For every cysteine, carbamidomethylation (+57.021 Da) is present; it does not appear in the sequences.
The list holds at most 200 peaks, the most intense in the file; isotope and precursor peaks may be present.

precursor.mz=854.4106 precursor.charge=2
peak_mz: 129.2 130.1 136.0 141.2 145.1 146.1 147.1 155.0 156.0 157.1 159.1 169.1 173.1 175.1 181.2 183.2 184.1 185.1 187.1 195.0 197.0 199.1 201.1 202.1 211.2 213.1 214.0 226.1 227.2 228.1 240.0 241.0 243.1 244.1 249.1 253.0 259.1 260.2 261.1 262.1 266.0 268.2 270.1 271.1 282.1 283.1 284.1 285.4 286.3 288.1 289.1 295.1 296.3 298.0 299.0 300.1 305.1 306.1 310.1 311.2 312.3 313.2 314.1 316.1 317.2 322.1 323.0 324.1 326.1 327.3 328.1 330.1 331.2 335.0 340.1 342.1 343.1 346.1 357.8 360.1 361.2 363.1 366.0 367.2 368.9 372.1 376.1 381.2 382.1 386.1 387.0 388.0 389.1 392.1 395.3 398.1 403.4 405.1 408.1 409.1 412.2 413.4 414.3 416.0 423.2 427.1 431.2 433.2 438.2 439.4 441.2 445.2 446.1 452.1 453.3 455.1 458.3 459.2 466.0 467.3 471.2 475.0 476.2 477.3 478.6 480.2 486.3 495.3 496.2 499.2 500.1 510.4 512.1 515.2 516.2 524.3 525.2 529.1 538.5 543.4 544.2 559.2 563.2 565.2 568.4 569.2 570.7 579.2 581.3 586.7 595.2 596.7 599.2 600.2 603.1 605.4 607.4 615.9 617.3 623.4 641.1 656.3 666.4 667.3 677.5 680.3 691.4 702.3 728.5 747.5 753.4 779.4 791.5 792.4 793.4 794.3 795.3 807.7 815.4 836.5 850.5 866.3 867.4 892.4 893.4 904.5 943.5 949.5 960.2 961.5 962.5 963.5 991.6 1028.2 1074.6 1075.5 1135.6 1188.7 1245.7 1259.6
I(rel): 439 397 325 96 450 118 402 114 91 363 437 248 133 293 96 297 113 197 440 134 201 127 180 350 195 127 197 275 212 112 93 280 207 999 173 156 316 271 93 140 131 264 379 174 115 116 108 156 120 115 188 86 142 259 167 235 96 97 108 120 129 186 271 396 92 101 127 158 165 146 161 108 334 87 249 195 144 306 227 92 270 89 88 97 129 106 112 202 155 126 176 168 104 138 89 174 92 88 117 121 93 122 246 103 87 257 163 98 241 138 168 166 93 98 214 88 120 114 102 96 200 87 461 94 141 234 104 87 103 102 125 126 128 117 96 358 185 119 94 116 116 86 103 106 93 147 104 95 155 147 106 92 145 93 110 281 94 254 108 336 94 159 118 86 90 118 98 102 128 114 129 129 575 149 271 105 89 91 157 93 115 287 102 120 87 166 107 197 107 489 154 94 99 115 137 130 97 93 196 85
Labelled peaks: [(791.5, "y6"), (961.5, "y8"), (476.2, "y4"), (145.1, "b2"), (129.2, "y1-H2O"), (159.1, "Imm-W"), (147.1, "y1"), (202.1, "b3"), (623.4, "y11++"), (605.4, "y5"), (361.2, "y3"), (1245.7, "y11"), (289.1, "b4"), (904.5, "y7"), (445.2, "b6-H2O"), (962.5, "y8 isotope"), (792.4, "y6 isotope"), (1074.6, "y9"), (477.3, "y4 isotope"), (1188.7, "y10")]
Suggested sequence: SGGSSSGNLGLWEDTLK (0.99)
Modified residues: none
Molecular formula: C72H114N20O28
Error: -2.6 ppm
Taxon: Rattus norvegicus

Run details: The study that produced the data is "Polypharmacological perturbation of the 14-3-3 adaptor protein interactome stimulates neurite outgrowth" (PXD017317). The origin of the sample is Rattus norvegicus. The sample: material: cortical neuron lysate; time: 7 days in vitro; extract: GST-14-3-3 epsilon pull-down. The peptides come from proteins digested with trypsin. Analysis was carried out on Orbitrap Fusion. Expect fragment mass errors of up to 0.5 m/z.